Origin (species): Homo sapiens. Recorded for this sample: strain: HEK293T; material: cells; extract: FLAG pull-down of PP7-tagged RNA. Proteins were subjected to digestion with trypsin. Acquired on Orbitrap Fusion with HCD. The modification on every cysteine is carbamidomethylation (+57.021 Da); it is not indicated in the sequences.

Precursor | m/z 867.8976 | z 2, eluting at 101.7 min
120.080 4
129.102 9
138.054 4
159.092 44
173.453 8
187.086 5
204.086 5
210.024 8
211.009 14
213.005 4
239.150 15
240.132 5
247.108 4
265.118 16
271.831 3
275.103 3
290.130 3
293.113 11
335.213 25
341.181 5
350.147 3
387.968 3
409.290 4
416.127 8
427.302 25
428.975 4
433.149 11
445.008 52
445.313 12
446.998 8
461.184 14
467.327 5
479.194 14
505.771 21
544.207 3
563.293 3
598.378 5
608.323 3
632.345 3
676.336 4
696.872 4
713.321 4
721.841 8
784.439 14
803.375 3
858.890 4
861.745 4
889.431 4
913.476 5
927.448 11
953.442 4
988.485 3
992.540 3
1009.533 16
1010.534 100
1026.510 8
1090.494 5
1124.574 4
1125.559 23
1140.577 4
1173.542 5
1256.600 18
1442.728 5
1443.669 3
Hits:
1. EYWMDPEGEMK(+4)PGR(+6) (0.99)
Modifications: a SILAC label on K11 and a heavy SILAC label on R14; Elemental formula: C69[13C]6H105[2H]4N19O24S2; Error: +1.1 ppm; Matched intensity: 51%; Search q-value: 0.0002; Protein match: Activated RNA polymerase II transcriptional coactivator p15 (SUB1, P53999); Protein's organism: Homo sapiens; Precursor neutral mass: 1733.781 Da
Assigned peaks: [(1010.534, "y9"), (159.092, "imm. W"), (335.213, "y3"), (1125.559, "y10"), (505.771, "y9(2+)"), (1256.600, "y11"), (265.118, "a2"), (461.184, "b3-18"), (784.439, "y7"), (479.194, "b3"), (293.113, "b2"), (721.841, "y12(2+)"), (913.476, "y8"), (598.378, "y5"), (467.327, "y4"), (858.890, "precursor-18(2+)"), (275.103, "b2-18"), (803.375, "y13(2+)"), (544.207, "internal-PEGEM")]